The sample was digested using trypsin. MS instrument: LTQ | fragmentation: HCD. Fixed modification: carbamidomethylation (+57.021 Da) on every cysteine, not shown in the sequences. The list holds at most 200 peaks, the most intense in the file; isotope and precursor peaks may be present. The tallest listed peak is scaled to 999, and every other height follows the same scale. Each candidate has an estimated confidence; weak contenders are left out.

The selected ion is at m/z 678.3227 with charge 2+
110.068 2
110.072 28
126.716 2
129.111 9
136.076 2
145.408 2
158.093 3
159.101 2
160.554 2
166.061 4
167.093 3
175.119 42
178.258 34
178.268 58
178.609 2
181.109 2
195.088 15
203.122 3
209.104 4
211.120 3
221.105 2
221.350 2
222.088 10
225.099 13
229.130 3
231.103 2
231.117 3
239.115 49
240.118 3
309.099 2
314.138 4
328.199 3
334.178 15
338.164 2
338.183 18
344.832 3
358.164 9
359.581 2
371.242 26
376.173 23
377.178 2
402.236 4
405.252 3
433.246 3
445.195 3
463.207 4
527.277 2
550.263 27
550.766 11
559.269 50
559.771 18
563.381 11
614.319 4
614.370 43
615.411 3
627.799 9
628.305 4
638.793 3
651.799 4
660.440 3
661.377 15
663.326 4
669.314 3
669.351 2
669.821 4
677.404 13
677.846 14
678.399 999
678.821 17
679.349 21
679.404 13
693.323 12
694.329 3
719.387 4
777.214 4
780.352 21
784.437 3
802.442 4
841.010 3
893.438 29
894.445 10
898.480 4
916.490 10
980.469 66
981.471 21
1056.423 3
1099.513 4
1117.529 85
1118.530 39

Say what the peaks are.
mz,ion
110.072,imm H
136.076,imm Y
158.093,y1-NH3
175.119,y1
211.120,a2
221.105,b2-H2O
225.099,internal HS
239.115,b2
240.118,b2 iso1
314.138,internal SPE
338.183,y2
358.164,b3-H2O
376.173,b3
377.178,b3 iso1
445.195,b4-H2O
463.207,b4
550.263,y9-H2O++
550.766,y9-H2O++ iso1
559.269,y9++
559.771,y9++ iso1
627.799,y10++
628.305,y10++ iso1
663.326,b6
669.314,parent-H2O++
669.821,parent-H2O++ iso1
693.323,y5
694.329,y5 iso1
780.352,y6
893.438,y7
894.445,y7 iso1
980.469,y8
981.471,y8 iso1
1099.513,y9-H2O
1117.529,y9
1118.530,y9 iso1

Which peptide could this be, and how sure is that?
THHSLSPEEYR
Est. probability: 99%